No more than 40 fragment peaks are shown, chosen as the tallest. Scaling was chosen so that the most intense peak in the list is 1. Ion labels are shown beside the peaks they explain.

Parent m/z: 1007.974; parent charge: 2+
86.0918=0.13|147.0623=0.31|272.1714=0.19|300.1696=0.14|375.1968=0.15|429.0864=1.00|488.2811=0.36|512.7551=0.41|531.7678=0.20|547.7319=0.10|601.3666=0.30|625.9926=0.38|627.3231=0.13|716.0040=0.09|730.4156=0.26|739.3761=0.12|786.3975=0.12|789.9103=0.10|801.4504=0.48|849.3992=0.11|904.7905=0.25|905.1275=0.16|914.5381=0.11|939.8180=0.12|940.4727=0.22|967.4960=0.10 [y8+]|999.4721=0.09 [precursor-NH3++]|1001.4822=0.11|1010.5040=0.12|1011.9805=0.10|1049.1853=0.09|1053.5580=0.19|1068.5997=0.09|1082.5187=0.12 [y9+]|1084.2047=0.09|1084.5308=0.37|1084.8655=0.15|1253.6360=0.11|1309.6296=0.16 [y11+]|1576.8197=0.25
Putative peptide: DNFESLNIDPFSNFDLK
Posterior probability: 60%
Precursor neutral mass: 2013.933 Da

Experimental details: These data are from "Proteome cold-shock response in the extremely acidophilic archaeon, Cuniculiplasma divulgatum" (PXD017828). Sample from Cuniculiplasma divulgatum. Recorded for this sample: strain: S5 (JCM 30642T); material: cells; medium: modified DSMZ medium 88. The digesting enzyme was trypsin.